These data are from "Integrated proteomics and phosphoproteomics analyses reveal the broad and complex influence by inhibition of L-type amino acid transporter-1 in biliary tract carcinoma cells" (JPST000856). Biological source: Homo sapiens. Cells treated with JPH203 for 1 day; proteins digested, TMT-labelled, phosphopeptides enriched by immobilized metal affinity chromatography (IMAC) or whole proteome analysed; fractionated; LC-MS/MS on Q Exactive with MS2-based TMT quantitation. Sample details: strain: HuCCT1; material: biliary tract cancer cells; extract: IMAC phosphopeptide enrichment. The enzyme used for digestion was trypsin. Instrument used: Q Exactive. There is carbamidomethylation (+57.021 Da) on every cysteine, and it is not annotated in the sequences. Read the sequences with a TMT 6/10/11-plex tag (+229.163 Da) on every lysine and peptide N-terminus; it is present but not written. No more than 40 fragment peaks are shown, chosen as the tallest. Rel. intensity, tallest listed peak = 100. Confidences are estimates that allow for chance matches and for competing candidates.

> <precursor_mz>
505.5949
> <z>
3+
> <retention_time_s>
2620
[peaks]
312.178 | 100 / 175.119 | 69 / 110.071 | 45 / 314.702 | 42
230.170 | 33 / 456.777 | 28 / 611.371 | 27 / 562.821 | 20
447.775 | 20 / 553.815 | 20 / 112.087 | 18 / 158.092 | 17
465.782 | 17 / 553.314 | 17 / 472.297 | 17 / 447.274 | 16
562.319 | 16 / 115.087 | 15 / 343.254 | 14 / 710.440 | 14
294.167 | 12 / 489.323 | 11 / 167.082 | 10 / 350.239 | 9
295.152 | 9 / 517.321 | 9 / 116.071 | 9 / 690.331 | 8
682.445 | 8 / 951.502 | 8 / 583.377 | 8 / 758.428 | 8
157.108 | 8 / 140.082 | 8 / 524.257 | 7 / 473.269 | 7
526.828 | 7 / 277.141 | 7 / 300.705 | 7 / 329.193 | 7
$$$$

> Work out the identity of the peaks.
175.119,y_1
312.178,y_2
524.257,y_4
343.254,b_1
472.297,b_2
314.702,b_3^2+
157.108,y_1-H2O
158.092,y_1-NH3
294.167,y_2-H2O
295.152,y_2-NH3
690.331,y_6-H3PO4
611.371,b_3-NH3
710.440,b_4-NH3
447.274,b_6-H3PO4^2+
553.314,b_8-H3PO4^2+
110.071,imm H
112.087,imm R-NH3
230.170,tag ion
553.815,b_8-H3PO4^2+ M+1

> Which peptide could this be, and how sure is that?
LERVPS(ph)PDHR
Estimated confidence: 0.99
Alternatives: none

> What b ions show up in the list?
b1, b2 and b3.

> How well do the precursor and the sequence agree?
Theoretical m/z 505.5941; mass error +1.5 ppm.

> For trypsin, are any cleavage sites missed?
Total missed: 1 (after R3).